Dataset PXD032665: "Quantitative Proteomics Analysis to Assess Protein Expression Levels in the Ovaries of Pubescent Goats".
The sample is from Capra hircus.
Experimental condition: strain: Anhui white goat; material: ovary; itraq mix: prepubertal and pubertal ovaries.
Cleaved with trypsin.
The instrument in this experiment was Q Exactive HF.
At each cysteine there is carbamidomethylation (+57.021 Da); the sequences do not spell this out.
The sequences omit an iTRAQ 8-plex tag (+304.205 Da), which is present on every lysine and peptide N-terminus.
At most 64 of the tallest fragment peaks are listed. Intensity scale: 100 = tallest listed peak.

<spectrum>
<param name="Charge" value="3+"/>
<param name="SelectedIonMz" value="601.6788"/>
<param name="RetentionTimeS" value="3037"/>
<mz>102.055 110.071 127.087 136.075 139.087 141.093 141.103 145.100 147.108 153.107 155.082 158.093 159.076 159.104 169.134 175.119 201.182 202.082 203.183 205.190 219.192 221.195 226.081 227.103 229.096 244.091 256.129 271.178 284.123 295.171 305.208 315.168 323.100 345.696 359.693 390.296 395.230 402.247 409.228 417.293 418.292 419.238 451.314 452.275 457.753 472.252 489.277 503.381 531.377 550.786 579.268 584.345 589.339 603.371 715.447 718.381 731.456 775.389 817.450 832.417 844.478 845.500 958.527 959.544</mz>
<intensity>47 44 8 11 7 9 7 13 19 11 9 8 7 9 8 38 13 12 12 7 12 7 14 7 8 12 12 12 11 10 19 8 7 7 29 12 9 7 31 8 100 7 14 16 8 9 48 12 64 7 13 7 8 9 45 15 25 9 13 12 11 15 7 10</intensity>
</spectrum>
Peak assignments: y1 +R (175.119); y3 +NI (402.247); y4 +S (489.277); y6 +II (715.447); y7 +E (844.478); y8 +N (958.527); b1 +L (418.292); b2 +L (531.377); b4 +AE (731.456); b5 +N (845.500); b6 +N (959.544); y1-NH3 (158.093); y2-NH3 (271.178); y4-NH3 (472.252); y5-H2O (584.345); a1 (390.296); a2 (503.381); internal-SN (202.082); internal-EN-H2O (226.081); internal-EN (244.091); Imm-E (102.055)
What it could be:
  LLAENNEIISNIR | 99%
Error: -3.3 ppm | Bond coverage: 9 of 12 | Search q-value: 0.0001 | Observed mass: 1802.015 Da | Order taken from the database: A3-E4, N11-I12